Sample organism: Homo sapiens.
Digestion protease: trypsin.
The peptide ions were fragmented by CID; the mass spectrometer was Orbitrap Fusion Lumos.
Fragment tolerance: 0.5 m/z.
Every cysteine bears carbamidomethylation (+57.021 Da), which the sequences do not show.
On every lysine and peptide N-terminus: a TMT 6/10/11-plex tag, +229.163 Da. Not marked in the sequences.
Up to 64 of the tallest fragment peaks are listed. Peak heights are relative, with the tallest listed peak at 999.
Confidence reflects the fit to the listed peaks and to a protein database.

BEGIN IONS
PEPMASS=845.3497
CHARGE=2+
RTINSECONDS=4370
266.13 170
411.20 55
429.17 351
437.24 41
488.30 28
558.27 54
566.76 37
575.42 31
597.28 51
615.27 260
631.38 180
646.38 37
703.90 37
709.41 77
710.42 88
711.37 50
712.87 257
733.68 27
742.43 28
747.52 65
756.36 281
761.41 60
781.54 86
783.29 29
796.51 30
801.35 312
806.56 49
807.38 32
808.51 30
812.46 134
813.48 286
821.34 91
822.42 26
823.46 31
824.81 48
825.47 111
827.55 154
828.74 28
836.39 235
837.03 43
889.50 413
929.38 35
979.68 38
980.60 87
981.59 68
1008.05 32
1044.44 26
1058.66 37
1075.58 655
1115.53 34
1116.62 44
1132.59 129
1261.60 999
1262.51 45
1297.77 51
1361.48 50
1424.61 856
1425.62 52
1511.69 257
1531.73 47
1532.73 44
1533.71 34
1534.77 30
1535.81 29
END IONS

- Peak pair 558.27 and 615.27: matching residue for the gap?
  Delta = 57.00; match: glycine (G) (residue mass 57.02).

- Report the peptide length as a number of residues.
  The peptide is 12 residues long.

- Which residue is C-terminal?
  C (cysteine).

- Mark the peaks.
  b9 (1261.60), b10 (1424.61), b7 (1075.58), b6 (889.50), y3 (429.17), y6 (801.35), y5 (615.27), b11 (1511.69), prec-H2O²⁺ (836.39), y2 (266.13), b8 (1132.59), b5 (761.41), y3-H2O (411.20), y4 (558.27), b10 iso1 (1425.62), y5-H2O (597.28), y11 (1361.48), b9 iso1 (1262.51), b7-NH3 (1058.66), b4 (646.38), y7 (929.38), b8-NH3 (1115.53), y6-H2O (783.29), y8 (1044.44)

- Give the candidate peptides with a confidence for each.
  VDSDDQWGEYSC - near certain

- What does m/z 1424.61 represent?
  It is b10 at m/z 1424.61: the first 10 residues (VDSDDQWGEY), charge 1+.